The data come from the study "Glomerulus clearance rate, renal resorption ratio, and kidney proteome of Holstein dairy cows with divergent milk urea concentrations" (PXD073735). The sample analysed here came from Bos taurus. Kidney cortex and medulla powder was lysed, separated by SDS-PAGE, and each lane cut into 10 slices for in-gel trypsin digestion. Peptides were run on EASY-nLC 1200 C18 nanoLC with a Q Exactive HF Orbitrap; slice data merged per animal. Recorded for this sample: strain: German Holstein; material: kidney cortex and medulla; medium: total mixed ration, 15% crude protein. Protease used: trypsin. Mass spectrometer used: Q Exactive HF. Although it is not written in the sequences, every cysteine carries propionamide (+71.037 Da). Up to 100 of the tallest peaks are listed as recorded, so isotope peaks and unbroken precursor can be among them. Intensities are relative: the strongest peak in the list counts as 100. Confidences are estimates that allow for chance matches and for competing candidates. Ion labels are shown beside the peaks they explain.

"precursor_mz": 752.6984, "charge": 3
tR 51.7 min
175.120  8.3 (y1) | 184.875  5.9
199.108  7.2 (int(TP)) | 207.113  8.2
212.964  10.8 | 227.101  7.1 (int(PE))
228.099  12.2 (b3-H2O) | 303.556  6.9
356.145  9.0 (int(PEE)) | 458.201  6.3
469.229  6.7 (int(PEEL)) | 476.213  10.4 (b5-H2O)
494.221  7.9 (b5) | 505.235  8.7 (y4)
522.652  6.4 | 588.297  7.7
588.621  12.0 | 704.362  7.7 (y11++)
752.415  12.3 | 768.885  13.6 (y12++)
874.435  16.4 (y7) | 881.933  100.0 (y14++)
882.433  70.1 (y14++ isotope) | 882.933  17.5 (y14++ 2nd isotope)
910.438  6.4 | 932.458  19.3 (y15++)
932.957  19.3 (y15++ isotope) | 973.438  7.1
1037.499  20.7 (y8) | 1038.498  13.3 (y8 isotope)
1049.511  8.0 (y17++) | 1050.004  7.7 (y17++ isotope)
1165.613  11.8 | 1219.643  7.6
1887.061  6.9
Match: GTSFTPEELEKYQQLNSER (prob. 0.99)
Modified residues: none; Calculated monoisotopic mass: 2255.0706 Da; Mass error: +1.2 ppm; Matched intensity: 77%; Bond coverage: 9 of 18; Order not shown by the fragments: G1-T2, S3-F4, P6-E7, L9-K11, Q13-L15, N16-E18